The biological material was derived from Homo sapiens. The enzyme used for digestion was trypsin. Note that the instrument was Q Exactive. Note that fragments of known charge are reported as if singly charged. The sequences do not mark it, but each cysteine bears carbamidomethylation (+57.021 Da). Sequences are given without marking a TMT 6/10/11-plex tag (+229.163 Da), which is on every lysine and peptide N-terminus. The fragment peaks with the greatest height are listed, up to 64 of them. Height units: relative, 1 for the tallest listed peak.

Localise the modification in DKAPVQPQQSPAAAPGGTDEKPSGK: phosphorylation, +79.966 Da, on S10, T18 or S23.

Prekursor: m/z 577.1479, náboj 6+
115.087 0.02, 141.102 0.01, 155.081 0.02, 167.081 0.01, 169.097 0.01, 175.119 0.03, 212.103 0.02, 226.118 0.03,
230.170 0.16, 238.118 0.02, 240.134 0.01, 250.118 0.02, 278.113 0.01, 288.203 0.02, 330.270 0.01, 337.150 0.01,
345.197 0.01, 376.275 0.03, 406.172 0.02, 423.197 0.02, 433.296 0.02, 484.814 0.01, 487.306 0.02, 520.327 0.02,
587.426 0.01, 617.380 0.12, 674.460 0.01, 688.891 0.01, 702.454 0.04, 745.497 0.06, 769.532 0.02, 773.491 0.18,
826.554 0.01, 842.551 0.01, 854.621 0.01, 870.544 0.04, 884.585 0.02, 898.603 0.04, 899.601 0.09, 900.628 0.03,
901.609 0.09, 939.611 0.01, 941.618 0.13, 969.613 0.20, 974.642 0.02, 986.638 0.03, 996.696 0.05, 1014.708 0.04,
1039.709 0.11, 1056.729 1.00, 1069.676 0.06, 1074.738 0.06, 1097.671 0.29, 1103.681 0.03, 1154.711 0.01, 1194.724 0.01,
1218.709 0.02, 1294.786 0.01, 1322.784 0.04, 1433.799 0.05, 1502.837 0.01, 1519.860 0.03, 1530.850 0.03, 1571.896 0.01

Site: S10. Peptide: DKAPVQPQQS[Phospho]PAAAPGGTDEKPSGK. Putting the modification on S10 matches y9^2 at 688.891 and y11 at 1530.850; putting it on T18 does not. Placement on S10 fits y4 at 617.380, y6 at 1103.681 and y11 at 1530.850; placement on S23 does not.

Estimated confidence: 99%
Labelled peaks: 376.275 is y1, 433.296 is y2, 520.327 is y3, 617.380 is y4, 974.642 is y5, 1103.681 is y6, 1218.709 is y7, 688.891 is y9^2, 1433.799 is y10, 1530.850 is y11, 345.197 is b1, 702.454 is b2, 773.491 is b3, 870.544 is b4, 969.613 is b5, 1097.671 is b6, 1194.724 is b7, 1322.784 is b8, 1519.860 is b10-H3PO4, 674.460 is a2, 745.497 is a3, 842.551 is a4, 941.618 is a5, 1069.676 is a6, 1294.786 is a8, 212.103 is internal PGG, 226.118 is internal APG, 240.134 is internal PAA, 230.170 is cleaved tag